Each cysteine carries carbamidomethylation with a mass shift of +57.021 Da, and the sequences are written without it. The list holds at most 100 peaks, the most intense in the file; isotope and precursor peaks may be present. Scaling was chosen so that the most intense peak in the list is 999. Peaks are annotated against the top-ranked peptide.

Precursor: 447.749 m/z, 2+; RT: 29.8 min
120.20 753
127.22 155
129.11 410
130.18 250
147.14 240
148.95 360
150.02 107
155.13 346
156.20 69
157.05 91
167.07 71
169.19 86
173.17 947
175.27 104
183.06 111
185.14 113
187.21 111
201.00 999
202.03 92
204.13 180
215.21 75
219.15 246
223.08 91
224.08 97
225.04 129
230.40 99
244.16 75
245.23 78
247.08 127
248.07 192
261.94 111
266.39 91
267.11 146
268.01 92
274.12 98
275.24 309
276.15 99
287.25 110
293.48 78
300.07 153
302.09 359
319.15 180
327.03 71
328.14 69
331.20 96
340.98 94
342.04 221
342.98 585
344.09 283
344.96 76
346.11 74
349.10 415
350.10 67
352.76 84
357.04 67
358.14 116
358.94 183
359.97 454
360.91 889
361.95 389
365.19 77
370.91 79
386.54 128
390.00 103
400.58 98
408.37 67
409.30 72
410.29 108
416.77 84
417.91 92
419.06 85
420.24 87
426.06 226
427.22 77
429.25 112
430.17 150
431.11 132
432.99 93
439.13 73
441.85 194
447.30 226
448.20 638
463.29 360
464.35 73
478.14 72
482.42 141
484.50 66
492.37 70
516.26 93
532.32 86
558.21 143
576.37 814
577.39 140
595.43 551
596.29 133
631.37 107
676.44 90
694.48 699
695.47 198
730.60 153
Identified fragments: 120.20: F immonium, 129.11: y1-H2O, 147.14: y1, 173.17: a2, 183.06: b2-H2O, 201.00: b2, 248.07: y2, 300.07: b3, 349.10: y3, 350.10: y3 isotope, 429.25: b4-H2O, 595.43: y5, 596.29: y5 isotope, 694.48: y6, 695.47: y6 isotope
Ranked matches:
* AEVFVTTK 0.99
Modified residues: none; Formula: C41H67N9O13; Calculated monoisotopic mass: 893.4858 Da; Bond coverage: 5 of 7

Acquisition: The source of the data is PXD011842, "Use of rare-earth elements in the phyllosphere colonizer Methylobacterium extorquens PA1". Sample species: Methylorubrum extorquens PA1. Recorded for this sample: strain: PA1; material: bacterial cells. Digestion enzyme: trypsin. Spectra were recorded on Orbitrap Fusion using HCD fragmentation. The fragment scans are low resolution (about ±0.5 m/z).